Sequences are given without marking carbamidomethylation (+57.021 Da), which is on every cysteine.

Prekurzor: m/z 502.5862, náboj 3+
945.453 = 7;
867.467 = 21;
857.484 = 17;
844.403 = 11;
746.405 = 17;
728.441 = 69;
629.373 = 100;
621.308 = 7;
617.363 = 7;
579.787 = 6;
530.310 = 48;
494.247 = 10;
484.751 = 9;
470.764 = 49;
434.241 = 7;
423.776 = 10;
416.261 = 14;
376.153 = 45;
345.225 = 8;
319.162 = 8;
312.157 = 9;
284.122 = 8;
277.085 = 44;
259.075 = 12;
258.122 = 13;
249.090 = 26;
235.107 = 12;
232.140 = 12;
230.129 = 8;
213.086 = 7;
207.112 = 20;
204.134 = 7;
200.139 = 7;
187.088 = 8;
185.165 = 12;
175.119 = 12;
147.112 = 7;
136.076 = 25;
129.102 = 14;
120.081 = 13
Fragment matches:
| m/z | ion |
|---|---|
| 175.119 | y1 |
| 844.403 | y8 |
| 945.453 | y9 |
| 579.787 | y11²⁺ |
| 235.107 | b2 |
| 207.112 | a2 |
| 136.076 | immonium Y |
Candidate sequences: {"AYLVNTGWN[Ammonia-loss]GSGKR": 0.35}
Precursor neutral mass: 1504.737 Da

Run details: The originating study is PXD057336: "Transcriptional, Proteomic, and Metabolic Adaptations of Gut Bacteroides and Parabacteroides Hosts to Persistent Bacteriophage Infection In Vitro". Digestion protease: trypsin. Instrument: Orbitrap Exploris 480 (fragmentation by HCD).